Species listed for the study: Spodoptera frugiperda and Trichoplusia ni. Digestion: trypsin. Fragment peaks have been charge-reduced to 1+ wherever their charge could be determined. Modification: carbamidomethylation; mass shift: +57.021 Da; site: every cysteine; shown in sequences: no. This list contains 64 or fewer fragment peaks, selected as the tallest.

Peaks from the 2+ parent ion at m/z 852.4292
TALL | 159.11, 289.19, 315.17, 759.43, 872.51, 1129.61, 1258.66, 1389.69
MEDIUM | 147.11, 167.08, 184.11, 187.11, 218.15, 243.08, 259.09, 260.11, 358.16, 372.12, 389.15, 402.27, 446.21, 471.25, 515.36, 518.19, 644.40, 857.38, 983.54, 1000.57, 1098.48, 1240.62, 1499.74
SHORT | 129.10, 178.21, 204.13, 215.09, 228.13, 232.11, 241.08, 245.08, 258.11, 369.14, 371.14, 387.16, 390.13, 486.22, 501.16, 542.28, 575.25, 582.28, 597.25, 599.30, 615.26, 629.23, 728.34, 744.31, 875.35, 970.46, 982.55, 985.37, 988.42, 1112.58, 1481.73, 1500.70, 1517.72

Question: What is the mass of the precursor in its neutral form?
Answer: In daltons, 1702.844, from (m/z − 1.00728) × 2.

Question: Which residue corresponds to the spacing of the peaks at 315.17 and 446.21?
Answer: The peaks are 131.04 apart, matching methionine (M) with residue mass 131.04.

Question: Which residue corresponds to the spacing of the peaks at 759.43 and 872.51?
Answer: The residue mass of leucine or isoleucine (L/I) is 113.08, which matches the gap of 113.08.

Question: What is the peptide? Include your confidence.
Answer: SVQMEEQIDELIAAK, probability 99%

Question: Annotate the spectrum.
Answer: 129.10 = y(1)-H2O, 147.11 = y(1), 159.11 = a(2), 187.11 = b(2), 218.15 = y(2), 228.13 = internal-VQ, 232.11 = internal-QM-CO, 241.08 = internal-EE-H2O, 245.08 = internal-DE, 258.11 = internal-EQ, 259.09 = internal-EE, 260.11 = internal-QM, 289.19 = y(3), 315.17 = b(3), 358.16 = internal-IDE, 371.14 = internal-QME-H2O, 372.12 = internal-MEE-H2O, 389.15 = internal-QME, 390.13 = internal-MEE, 402.27 = y(4), 446.21 = b(4), 471.25 = internal-IDEL, 486.22 = internal-EQID, 515.36 = y(5), 518.19 = internal-QMEE, 575.25 = b(5), 644.40 = y(6), 759.43 = y(7), 872.51 = y(8), 982.55 = y(9)-H2O, 983.54 = y(9)-NH3, 1000.57 = y(9), 1112.58 = y(10)-NH3, 1129.61 = y(10), 1258.66 = y(11), 1389.69 = y(12), 1499.74 = y(13)-H2O

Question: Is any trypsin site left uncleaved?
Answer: Zero missed sites.

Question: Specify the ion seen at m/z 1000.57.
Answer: The peak at m/z 1000.57 is y(9): the last 9 residues (QIDELIAAK), charge 1+.